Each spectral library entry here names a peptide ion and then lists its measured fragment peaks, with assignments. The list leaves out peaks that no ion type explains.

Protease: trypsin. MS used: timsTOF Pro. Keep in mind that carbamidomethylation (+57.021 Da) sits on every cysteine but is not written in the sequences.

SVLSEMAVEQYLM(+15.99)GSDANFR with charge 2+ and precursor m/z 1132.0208
(322.185,16) <y2>
(387.222,15) <b4>
(436.230,31) <y3>
(498.251,23) <b5-H2O>
(516.260,102) <b5>
(622.297,77) <y5>
(647.303,59) <b6>
(700.333,72) <b7-H2O>
(718.344,155) <b7>
(766.346,212) <y7>
(799.399,64) <b8-H2O>
(817.409,159) <b8>
(896.355,30) <y8-NH3>
(913.385,82) <y8>
(946.441,82) <b9>
(973.918,17) <y17-NH3²⁺>
(1026.465,55) <y9>
(1074.515,43) <b10>
(1189.526,93) <y10>
(1237.565,23) <b11>
(1350.655,16) <b12>
(1446.634,124) <y12>
(1876.815,46) <y16>
(1963.844,56) <y17>
(2076.943,60) <y18>
(2112.007,40) <y19-CH4SO>
(2263.028,999) <prec>
Chance of being right: 99%